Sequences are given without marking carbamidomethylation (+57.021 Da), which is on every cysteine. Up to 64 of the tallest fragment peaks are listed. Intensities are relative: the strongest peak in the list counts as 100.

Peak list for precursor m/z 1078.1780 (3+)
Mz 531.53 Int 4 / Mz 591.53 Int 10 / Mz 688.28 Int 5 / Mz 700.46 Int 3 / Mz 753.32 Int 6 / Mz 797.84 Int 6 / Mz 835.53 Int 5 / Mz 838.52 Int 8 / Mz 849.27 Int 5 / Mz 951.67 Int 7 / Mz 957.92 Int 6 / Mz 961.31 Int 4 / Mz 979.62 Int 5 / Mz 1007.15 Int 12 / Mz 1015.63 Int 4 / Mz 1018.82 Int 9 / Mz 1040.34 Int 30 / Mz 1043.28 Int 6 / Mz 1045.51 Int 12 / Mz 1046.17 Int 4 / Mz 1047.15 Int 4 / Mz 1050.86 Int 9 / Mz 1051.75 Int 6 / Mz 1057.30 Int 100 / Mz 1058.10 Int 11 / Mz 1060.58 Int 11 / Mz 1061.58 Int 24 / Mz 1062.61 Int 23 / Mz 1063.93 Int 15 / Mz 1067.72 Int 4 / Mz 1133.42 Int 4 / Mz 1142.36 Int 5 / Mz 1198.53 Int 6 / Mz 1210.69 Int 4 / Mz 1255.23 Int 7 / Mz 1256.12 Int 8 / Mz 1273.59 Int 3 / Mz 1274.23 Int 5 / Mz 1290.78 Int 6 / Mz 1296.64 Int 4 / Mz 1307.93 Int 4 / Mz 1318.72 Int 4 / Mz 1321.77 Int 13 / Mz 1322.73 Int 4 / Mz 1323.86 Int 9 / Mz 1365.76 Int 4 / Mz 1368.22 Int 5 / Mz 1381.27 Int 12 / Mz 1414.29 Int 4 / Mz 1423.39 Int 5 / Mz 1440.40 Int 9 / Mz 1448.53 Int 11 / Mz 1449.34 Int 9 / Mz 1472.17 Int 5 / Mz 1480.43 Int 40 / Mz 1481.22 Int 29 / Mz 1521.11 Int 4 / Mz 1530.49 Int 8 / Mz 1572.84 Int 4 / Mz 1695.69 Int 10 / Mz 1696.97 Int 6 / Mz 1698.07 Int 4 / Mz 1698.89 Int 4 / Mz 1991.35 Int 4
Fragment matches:
591.53: y5
1198.53: y21++
1007.15: y26+++
838.52: b7
951.67: b8
1210.69: b10
1323.86: b11
1695.69: b14
1321.77: b23++
1480.43: b26++
1045.51: y10-NH3
1061.58: b9-H2O
Assignment: DVMQNHLLQMLCLVAM[Oxidation]EKPASTN[Deamidated]SDDVR [weak, 40%] or DVMQNHLLQMLCLVAM[Oxidation]EKPASTNSDDVR picked at isotope +1 [very weak, 25%] or DVMQNHLLQ[Deamidated]MLCLVAM[Oxidation]EKPASTNSDDVR [very weak, 5%]
Precursor neutral mass: 3231.512 Da

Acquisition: The sample was taken from Homo sapiens. Proteolysis was carried out with trypsin. Fragmentation was carried out by CID, with LTQ Orbitrap as the instrument. MS2 resolution: low (0.5 m/z tolerance).